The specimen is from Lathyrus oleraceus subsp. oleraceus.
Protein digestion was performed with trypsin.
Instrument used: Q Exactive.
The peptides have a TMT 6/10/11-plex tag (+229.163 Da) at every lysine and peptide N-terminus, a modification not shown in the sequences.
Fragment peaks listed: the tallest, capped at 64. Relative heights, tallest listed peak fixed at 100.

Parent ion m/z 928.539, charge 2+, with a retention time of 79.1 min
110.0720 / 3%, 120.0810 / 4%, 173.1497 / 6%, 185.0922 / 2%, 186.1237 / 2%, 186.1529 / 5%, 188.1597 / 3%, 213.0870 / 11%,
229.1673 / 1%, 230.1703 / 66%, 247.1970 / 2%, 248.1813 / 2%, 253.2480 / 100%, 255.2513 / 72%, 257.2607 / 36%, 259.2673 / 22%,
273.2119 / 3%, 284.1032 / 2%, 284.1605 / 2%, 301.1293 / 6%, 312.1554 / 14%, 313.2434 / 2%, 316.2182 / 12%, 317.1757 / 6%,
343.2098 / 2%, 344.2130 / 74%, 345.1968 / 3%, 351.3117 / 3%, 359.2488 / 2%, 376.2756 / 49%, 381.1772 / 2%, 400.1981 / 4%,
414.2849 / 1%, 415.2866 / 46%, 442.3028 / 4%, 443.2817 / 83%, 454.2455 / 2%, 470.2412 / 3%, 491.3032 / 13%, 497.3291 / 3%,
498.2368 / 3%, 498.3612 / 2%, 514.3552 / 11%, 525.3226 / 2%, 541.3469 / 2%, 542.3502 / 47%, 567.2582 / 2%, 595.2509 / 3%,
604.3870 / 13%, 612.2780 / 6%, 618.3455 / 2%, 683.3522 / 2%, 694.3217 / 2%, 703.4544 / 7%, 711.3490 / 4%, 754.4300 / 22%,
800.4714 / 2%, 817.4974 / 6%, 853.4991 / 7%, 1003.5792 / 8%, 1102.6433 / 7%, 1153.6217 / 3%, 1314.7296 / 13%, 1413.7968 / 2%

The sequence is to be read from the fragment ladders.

The precursor ion at m/z 928.539 carries charge 2+, so its neutral mass is 1855.063 Da.

y ions read from the C-terminal end; the starting point is water plus a proton (19.018):
y1 376.2756: +357.2578 = K(+229.16)
y2 491.3032: +115.0276 = D
y3 604.3870: +113.0838 = L/I
y4 703.4544: +99.0674 = V
y5 817.4974: +114.0430 = N
y6 1003.5792: +186.0818 = W
y7 1102.6433: +99.0641 = V
y9 1314.7296: +212.0863 = a gap that could be D + P
y10 1413.7968: +99.0672 = V
What remains between the final y ion and the whole peptide (MH+)? 442.27 = a gap that could be G + R, or N + V, after taking off the terminal +229.16

Reading the b ions from the N-terminus, with a proton (1.007) as the start:
b1 344.2130: +343.2057 = N with the terminal +229.16
b2 443.2817: +99.0687 = V
b3 542.3502: +99.0685 = V
b5 754.4300: +212.0798 = a gap that could be D + P
b6 853.4991: +99.0691 = V
b8 1153.6217: +300.1226 = a gap that could be H + Y, or N + W

These singly charged ions give only part of the sequence: NVV(212.0798 Da)VWNVLDK. Any L could be I.

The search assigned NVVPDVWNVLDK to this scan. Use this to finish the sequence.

212.0798: PD, 212.080 by calculation
The peptide's calculated mass is 1855.061 Da.

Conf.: confident
Labelled peaks: 185.09 -> int PD-CO, 213.09 -> int PD, 230.17 -> intact tag, 301.13 -> int WN, 312.16 -> int VPD, 316.22 -> a_1, 344.21 -> b_1, 359.25 -> y_1-NH3, 376.28 -> y_1, 400.20 -> int VWN, 415.29 -> a_2, 443.28 -> b_2, 491.30 -> y_2, 498.24 -> int PDVW, 514.36 -> a_3, 525.32 -> b_3-NH3, 542.35 -> b_3, 604.39 -> y_3, 612.28 -> int PDVWN, 703.45 -> y_4, 711.35 -> int PDVWNV, 754.43 -> b_5, 800.47 -> y_5-NH3, 817.50 -> y_5, 853.50 -> b_6, 1003.58 -> y_6, 1102.64 -> y_7, 1153.62 -> b_8, 1314.73 -> y_9, 1413.80 -> y_10